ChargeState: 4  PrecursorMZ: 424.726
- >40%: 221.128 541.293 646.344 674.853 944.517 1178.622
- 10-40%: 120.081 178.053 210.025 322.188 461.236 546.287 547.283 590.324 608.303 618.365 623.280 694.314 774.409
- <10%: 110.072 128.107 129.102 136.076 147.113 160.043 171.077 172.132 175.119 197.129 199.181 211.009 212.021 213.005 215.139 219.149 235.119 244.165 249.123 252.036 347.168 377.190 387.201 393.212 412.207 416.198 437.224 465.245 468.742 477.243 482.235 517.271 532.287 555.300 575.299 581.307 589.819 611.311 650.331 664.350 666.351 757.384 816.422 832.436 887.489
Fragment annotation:
* 147.113 = y1
* 547.283 = y4
* 646.344 = y5
* 774.409 = y6
* 887.489 = y7
* 944.517 = y8
* 541.293 = y9^2+
* 1178.622 = y10
* 589.819 = y10^2+
* 674.853 = y12^2+
* 532.287 = y14^3+
* 249.123 = b2
* 575.299 = b11^2+
* 517.271 = b14^3+
* 129.102 = y1-18
* 757.384 = y6-17
* 581.307 = y10-17^2+
* 666.351 = y12-17^2+
* 387.201 = b4-18
* 221.128 = a2
* 171.077 = internal GP[Oxidation]
* 235.119 = internal PH
* 110.072 = imm. H
* 120.081 = imm. F
Peptide: TFVGP[Oxidation]PHGIQVERDK
Probability: 0.70
Competing matches: TFVGPP[Oxidation]HGIQVERDK, probability 0.05; anything else, probability 0.25
The fragments leave the site open.

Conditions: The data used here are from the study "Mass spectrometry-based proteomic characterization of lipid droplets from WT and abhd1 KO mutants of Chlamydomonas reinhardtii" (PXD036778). Sample species: Chlamydomonas reinhardtii. The proteins underwent trypsin digestion. Run on Q Exactive HF.